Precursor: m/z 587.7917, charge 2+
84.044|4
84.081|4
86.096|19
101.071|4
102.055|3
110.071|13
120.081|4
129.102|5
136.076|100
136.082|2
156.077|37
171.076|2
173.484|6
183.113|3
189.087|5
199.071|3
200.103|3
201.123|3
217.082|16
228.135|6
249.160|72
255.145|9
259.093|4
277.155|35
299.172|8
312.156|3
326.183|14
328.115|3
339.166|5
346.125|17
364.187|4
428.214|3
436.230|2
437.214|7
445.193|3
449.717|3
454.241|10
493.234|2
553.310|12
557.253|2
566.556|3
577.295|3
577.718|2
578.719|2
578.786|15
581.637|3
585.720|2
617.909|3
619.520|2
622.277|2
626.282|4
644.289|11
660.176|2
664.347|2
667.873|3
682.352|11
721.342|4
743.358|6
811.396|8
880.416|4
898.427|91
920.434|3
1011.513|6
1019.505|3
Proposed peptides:
1) YLSEEVQAVH | very high, 99%
Theoretical neutral mass: 1173.5666 Da | Mass error: +1.9 ppm | Backbone bonds with an ion: 9 of 9 | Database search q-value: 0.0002 | Taxon: Homo sapiens | Measured neutral mass: 1173.569 Da | Residues the ladder does not order: none
Fragment assignments: Y immonium at 136.076 | y8 at 898.427 | a2 at 249.160 | y1 at 156.077 | b2 at 277.155 | L/I immonium at 86.096 | internal-SEE at 346.125 | internal-SE at 217.082 | p-H2O^2 at 578.786 | y3 at 326.183 | H immonium at 110.071 | y5 at 553.310 | y6 at 682.352 | y4 at 454.241 | y2 at 255.145 | y7 at 811.396 | internal-VQA at 299.172 | y4-NH3 at 437.214 | y9 at 1011.513 | internal-VQ at 228.135 | internal-SE-CO at 189.087 | E-H2O immonium at 84.044 | b6 at 721.342 | Q immonium at 101.071 | b3 at 364.187 | y8-H2O at 880.416 | internal-EE at 259.093 | y8^2 at 449.717 | internal-SEEV at 445.193 | internal-QA at 200.103 | E immonium at 102.055 | internal-SEE-H2O at 328.115 | internal-LS-H2O at 183.113 | internal-EVQA at 428.214 | b9 at 1019.505 | internal-SE-H2O at 199.071 | internal-LS at 201.123 | b8 at 920.434 | b5 at 622.277 | y4-H2O at 436.230 | b4 at 493.234 | y6-H2O at 664.347

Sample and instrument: Sample: Homo sapiens. Sample details: run type: fraction series; strain: SK-N-MC expressing HLA-A*02:01; material: cells; health: Ewing sarcoma; treatment: interferon gamma; dose: 100 IU/mL; time: 24 h; extract: HLA class I peptides (bb7.2 immunoprecipitation); fraction: 4. Protease: none. Acquired on Orbitrap Fusion with HCD.